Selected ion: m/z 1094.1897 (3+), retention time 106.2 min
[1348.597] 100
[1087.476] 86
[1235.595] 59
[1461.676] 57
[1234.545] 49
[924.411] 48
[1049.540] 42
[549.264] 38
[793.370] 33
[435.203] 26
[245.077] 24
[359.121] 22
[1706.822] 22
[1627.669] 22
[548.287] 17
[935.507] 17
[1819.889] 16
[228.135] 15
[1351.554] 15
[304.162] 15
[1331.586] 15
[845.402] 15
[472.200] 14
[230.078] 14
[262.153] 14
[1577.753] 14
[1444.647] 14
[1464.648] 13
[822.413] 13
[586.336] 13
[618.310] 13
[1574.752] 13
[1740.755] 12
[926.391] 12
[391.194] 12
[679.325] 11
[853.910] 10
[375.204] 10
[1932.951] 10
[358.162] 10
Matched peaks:
m/z 304.162: y2
m/z 435.203: y3
m/z 548.287: y4
m/z 679.325: y5
m/z 793.370: y6
m/z 924.411: y7
m/z 1087.476: y8
m/z 1234.545: y9
m/z 1348.597: y10
m/z 1461.676: y11
m/z 1574.752: y12
m/z 822.413: b7
m/z 935.507: b8
m/z 1049.540: b9
m/z 618.310: b10²⁺
m/z 1706.822: b14
m/z 853.910: b14²⁺
m/z 1819.889: b15
m/z 1444.647: y11-NH3
m/z 845.402: b14-NH3²⁺
m/z 228.135: int. LN
m/z 230.078: int. ND
m/z 245.077: int. DE
m/z 358.162: int. DEI
m/z 359.121: int. NDE
m/z 375.204: int. INF
ID: DIQTLNHLNWLNDEIINFYMNMLMER - almost certain
Molecular formula: C145H222N38O43S3
Calculated monoisotopic mass: 3279.5515 Da
Mass error: -1.3 ppm
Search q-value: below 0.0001
From protein: Sentrin-specific protease 1 (Senp1, P59110)
Position in protein: 452-477
Protein's organism: Mus musculus
Measured neutral mass: 3279.547 Da
Order not fixed by the main ion series: D1-H7, L11-E14, E25-R26

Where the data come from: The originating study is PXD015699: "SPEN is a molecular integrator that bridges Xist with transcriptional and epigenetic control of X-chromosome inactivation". Sample organism: Mus musculus. Sample conditions: material: nuclear extract; extract: GFP-trap immunoprecipitate. Digestion: trypsin. MS2 spectra: HCD, acquired on Q Exactive HF-X.